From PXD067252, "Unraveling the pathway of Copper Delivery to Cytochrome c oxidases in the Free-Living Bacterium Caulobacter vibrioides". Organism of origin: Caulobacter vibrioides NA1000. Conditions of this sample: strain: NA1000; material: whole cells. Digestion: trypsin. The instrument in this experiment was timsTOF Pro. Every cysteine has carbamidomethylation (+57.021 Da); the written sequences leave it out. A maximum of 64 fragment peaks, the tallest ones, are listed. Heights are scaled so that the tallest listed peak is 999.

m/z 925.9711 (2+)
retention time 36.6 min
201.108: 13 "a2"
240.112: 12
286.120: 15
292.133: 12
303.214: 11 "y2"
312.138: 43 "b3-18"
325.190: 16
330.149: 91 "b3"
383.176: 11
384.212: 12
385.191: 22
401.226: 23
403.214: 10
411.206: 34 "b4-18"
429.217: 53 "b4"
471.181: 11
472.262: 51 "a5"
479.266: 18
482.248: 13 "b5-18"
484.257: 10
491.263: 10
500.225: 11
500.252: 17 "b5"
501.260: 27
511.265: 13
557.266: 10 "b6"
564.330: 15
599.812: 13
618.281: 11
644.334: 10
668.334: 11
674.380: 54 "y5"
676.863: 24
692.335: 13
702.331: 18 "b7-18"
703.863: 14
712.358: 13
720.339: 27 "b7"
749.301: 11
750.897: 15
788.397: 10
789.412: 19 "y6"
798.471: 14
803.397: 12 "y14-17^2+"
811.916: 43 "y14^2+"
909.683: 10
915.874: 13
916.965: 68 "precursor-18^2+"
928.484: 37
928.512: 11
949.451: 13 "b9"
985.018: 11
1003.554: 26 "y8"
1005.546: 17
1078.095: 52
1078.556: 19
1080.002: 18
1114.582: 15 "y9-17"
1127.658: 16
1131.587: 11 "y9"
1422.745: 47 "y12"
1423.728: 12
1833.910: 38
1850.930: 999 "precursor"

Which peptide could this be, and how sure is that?
- PMTVAGYQTLDEELKR - firm